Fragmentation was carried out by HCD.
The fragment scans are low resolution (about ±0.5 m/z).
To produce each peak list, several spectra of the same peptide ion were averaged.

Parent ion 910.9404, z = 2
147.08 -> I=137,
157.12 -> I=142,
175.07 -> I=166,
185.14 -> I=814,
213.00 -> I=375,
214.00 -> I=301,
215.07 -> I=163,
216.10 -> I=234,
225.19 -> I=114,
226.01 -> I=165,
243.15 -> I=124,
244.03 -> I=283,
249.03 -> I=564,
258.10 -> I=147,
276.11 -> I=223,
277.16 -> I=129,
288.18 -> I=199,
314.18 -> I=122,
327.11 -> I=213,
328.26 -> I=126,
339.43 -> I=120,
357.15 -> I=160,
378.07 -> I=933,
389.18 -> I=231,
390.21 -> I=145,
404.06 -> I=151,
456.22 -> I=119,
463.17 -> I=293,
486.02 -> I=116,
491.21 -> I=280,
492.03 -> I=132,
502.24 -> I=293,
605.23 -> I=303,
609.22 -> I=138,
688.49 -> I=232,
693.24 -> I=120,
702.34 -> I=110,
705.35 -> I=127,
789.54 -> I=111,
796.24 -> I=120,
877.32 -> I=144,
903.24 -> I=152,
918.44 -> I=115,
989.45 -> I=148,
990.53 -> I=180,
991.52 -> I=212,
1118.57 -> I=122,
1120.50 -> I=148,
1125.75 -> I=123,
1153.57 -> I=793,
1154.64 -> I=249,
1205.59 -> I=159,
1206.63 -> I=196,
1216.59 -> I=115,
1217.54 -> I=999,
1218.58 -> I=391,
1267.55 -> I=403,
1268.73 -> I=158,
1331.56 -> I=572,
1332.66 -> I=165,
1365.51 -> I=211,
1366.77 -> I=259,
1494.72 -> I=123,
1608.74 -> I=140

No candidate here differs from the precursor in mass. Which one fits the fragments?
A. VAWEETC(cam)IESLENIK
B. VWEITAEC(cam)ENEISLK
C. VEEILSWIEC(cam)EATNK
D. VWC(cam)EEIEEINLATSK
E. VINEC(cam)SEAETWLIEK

Choose E, VINEC(cam)SEAETWLIEK.

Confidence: firm
Peak annotations:
147.08 → y1 +K
276.11 → y2 +E
389.18 → y3 +I
502.24 → y4 +L
918.44 → y7 +ETW
989.45 → y8 +A
1118.57 → y9 +E
1205.59 → y10 +S
1365.51 → y11 +C(cam)
1494.72 → y12 +E
1608.74 → y13 +N
213.00 → b2 +VI
327.11 → b3 +N
456.22 → b4 +E
903.24 → b8
258.10 → y2-18
185.14 → a2